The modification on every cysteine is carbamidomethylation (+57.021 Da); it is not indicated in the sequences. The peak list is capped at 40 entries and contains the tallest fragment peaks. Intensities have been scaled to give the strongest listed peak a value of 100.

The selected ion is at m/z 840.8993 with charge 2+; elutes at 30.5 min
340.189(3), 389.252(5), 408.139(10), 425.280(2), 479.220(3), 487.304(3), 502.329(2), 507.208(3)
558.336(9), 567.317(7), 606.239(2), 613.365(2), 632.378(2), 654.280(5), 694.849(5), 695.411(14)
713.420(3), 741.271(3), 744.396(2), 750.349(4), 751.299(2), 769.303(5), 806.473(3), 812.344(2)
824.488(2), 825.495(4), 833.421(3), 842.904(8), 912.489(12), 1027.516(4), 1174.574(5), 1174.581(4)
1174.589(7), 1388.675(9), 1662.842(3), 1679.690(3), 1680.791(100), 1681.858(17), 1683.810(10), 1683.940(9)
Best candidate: YEN(+0.98)VFN(+0.98)APADAPSKR
Match confidence: 0.99
Modified residues: deamidation on N3 and deamidation on N6; Formula: C74H109N19O26; Monoisotopic mass: 1679.7791 Da; Share of listed intensity explained: 59%; Bonds covered: 8 of 14; Measured neutral mass: 1679.784 Da
Peaks accounted for:
y4+ 487.304
y5+ 558.336
y7+ 744.396
y9+ 912.489
y10+ 1027.516
y11+ 1174.589
y13+ 1388.675
y13++ 694.849
b3+ 408.139
b4+ 507.208
b5+ 654.280
b6+ 769.303
y14-H2O++ 750.349
b6-H2O+ 751.299
prec+ 1680.791

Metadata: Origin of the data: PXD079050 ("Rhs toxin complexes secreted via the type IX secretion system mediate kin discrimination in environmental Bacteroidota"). Derived from Chryseobacterium nematophagum. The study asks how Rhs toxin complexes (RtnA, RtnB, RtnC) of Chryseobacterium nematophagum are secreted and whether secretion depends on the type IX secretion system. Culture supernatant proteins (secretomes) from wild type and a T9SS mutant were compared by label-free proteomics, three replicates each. Conditions of this sample: material: culture supernatant (secreted proteins); genotype: wild type; time: overnight culture; extract: TCA precipitation. Digest: trypsin. Tandem mass spectra were obtained on timsTOF HT.